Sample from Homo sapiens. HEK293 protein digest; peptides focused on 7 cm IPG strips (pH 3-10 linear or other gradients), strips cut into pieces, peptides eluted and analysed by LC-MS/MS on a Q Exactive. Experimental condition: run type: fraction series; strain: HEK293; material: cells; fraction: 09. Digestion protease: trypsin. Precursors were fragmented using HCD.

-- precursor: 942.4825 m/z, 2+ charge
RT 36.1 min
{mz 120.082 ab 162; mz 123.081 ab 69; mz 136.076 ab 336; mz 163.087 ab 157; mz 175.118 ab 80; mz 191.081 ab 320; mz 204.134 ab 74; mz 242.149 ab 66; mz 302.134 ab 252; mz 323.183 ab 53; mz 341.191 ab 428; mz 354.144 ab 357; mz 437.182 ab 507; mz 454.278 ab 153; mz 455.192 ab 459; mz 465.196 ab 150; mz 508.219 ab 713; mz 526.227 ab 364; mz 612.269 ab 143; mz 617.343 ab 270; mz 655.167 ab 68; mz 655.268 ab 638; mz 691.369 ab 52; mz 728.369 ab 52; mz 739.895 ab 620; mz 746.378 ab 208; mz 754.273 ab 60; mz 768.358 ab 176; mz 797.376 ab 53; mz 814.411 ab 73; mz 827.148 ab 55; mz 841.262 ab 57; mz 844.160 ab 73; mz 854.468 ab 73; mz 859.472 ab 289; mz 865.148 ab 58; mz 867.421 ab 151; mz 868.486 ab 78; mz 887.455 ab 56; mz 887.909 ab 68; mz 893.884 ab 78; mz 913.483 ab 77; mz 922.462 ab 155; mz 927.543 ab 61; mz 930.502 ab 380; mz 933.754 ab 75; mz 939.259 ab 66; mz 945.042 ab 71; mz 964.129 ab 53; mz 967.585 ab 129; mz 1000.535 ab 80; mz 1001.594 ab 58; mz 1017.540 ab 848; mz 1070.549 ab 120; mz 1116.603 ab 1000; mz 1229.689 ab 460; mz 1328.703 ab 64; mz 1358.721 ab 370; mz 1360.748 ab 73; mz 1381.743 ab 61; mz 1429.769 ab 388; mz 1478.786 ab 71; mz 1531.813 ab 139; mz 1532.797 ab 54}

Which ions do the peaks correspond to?
1116.603: y_10; 1017.540: y_9; 508.219: b_4-H2O; 655.268: b_5; 437.182: b_3-H2O; 1229.689: y_11; 455.192: b_3; 341.191: y_3; 1429.769: y_13; 930.502: y_8; 1358.721: y_12; 526.227: b_4; 354.144: b_2; 136.076: Y immonium; 191.081: b_1; 859.472: y_7; 617.343: y_5; 302.134: TAE internal; 746.378: y_6; 768.358: b_6; 120.082: F immonium; 163.087: a_1; 454.278: y_4; 867.421: b_7; 465.196: YTAE internal; 913.483: y_8-NH3; 204.134: y_2; 323.183: y_3-H2O; 728.369: y_6-H2O

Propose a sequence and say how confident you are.
  [Carbamyl]-FYTAEIVSALEYLHGK (0.99)

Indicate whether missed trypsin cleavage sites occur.
Zero missed sites.

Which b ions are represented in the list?
b1, b2, b3, b4, b5, b6 and b7.